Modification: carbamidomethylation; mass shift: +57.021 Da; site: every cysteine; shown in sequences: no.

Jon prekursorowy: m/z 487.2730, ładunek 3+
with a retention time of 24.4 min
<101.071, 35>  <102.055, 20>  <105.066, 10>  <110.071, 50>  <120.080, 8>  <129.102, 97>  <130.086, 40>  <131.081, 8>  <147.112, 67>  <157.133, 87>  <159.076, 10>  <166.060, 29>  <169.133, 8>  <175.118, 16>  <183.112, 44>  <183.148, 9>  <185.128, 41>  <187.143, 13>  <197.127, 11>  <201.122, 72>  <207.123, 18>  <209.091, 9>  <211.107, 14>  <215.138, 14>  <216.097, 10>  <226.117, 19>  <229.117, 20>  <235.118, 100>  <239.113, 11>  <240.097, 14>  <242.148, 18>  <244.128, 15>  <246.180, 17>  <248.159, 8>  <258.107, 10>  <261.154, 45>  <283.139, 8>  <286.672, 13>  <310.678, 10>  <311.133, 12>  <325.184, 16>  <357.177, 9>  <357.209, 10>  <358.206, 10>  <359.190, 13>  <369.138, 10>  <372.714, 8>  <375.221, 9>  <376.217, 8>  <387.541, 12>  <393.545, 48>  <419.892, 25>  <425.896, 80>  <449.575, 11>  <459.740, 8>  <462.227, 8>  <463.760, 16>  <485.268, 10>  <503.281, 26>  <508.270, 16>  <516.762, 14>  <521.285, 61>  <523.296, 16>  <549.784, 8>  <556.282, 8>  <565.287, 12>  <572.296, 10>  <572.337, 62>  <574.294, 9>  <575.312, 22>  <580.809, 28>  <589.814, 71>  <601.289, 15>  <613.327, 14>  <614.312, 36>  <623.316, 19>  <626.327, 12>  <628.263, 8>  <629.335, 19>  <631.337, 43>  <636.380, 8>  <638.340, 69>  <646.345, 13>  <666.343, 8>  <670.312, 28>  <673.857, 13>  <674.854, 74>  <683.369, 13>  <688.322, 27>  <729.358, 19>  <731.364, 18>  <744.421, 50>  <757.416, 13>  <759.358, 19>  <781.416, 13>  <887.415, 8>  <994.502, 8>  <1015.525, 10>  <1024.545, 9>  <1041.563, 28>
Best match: IAPHTVRPTPENK
Certainty: 0.99
Not ruled out: none
Molecular formula: C64H106N20O19; Theoretical neutral mass: 1458.7943 Da; Error: +2.0 ppm; Intensity explained: 39%; Protein: Zinc finger protein 185 with LIM domain (znf185, A0A671VRK1); Location: 121-133; Protein's organism: Sparus aurata; Precursor neutral mass: 1458.797 Da
Fragment matches:
- immonium E, 102.055
- immonium H, 110.071
- y(1)-H2O, 129.102
- y(1)-NH3, 130.086
- y(2)++, 131.081
- y(1), 147.112
- a(2), 157.133
- b(2), 185.128
- y(4)++, 244.128
- y(2), 261.154
- y(10)+++, 393.545
- y(11)+++, 425.896
- y(12)+++, 449.575
- y(9)++, 521.285
- y(10)-H2O++, 580.809
- y(10)++, 589.814
- y(11)-H2O++, 629.335
- y(11)++, 638.340
- y(12)++, 673.857
- y(9)-NH3, 1024.545
- y(9), 1041.563

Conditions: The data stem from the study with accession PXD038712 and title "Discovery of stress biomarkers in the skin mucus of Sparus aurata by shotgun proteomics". The sample was sourced from Sparus aurata. Sample conditions: material: skin mucus; treatment: hypoxia. Digest: trypsin. Mass spectrometer used: Q Exactive.